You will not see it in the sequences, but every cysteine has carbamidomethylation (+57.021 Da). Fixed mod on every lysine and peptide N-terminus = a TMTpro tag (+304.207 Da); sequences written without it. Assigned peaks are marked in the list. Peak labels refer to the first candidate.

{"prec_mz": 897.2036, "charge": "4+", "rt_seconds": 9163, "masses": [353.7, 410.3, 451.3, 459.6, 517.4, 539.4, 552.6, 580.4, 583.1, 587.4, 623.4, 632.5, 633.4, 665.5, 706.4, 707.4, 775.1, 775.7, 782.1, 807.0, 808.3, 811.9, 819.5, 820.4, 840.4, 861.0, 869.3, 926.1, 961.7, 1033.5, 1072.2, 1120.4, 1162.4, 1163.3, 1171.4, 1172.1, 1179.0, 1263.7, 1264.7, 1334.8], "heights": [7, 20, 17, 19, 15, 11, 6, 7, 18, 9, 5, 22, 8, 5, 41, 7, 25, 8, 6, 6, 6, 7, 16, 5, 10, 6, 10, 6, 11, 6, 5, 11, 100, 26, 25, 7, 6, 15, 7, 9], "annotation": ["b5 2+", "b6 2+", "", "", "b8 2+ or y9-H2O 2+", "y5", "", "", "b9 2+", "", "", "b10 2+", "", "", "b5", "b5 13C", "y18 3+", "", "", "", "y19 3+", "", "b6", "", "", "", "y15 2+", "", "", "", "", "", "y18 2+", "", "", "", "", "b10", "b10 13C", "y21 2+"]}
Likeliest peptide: SGDAAIVDMVPGKPMCVES[Dehydrated]FSDYPPLGR
Reliability: 0.25
Neutral mass: 3584.785 Da

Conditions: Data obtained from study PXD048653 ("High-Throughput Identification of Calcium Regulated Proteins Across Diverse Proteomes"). The sample analysed here came from Homo sapiens. Recorded for this sample: strain: HEK293T; material: cell lysate, soluble fraction after heating; treatment: thermal gradient 42-62 °C (PISA); fraction: 3. Enzyme: trypsin. The measurements used Orbitrap Eclipse as the mass spectrometer and CID for fragmentation. Fragment tolerance: 0.5 m/z.